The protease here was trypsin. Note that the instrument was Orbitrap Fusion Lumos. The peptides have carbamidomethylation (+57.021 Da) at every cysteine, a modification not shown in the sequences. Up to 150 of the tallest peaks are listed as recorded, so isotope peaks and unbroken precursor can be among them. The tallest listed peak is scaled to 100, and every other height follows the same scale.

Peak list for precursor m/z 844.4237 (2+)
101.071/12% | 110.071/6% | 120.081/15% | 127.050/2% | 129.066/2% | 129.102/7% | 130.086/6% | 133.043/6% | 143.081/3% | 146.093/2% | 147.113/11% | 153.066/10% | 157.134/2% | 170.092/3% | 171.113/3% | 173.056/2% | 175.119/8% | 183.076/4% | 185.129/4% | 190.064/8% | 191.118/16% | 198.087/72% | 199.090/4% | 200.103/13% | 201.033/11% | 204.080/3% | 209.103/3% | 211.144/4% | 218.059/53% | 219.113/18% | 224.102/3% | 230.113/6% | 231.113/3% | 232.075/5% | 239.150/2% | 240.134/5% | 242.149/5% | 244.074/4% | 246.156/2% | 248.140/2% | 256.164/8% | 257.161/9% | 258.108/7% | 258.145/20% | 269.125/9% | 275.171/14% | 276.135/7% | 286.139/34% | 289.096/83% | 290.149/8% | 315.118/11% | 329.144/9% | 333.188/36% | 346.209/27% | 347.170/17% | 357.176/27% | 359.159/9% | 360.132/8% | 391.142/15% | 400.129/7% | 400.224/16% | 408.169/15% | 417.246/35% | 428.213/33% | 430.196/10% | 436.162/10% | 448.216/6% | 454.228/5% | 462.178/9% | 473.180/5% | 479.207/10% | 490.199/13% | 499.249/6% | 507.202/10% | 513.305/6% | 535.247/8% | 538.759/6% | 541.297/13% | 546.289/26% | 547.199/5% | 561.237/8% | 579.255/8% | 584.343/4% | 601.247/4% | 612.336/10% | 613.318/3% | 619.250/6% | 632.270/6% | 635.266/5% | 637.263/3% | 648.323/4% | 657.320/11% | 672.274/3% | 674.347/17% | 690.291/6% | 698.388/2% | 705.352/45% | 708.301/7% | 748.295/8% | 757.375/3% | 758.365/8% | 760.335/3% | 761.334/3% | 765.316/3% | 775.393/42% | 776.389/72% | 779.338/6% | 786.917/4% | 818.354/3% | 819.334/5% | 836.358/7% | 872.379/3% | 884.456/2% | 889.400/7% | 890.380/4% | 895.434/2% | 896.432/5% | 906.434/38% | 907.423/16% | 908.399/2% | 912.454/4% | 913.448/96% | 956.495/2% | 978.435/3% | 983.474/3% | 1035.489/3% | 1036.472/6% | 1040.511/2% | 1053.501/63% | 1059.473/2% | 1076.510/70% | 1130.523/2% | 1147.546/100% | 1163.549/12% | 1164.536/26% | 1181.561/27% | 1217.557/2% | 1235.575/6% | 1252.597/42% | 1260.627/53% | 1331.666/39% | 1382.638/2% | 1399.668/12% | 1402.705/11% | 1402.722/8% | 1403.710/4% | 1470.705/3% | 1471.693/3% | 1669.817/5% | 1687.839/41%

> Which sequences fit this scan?
DGLAALAYHAGLSDSAR (confident, 99%)

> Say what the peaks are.
1147.546 -> y11; 913.448 -> y9; 776.389 -> y8; 1076.510 -> y10; 1260.627 -> y12; 705.352 -> y7; 775.393 -> b8; 1687.839 -> parent; 1331.666 -> y13; 333.188 -> y3; 286.139 -> b3; 428.213 -> b5; 357.176 -> b4; 258.145 -> a3; 541.297 -> b6; 101.071 -> internal AG-CO; 1402.705 -> y14; 612.336 -> b7; 175.119 -> y1; 535.247 -> y5; 256.164 -> internal LAA; 513.305 -> a6; 110.071 -> imm. H; 538.759 -> y10++; 448.216 -> y4; 242.149 -> internal GLA; 185.129 -> internal LA; 1403.710 -> y14 M+1; 584.343 -> a7; 912.454 -> b9; 143.081 -> internal AA; 171.113 -> internal GL; 209.103 -> internal HA; 173.056 -> b2; 246.156 -> y2; 157.134 -> internal LA-CO; 895.434 -> y9-H2O; 1040.511 -> b11; 129.066 -> internal AG; 884.456 -> a9; 1130.523 -> y11-NH3

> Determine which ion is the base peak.
The m/z 1147.546 peak is y11, meaning the last 11 residues (AYHAGLSDSAR), charge 1+.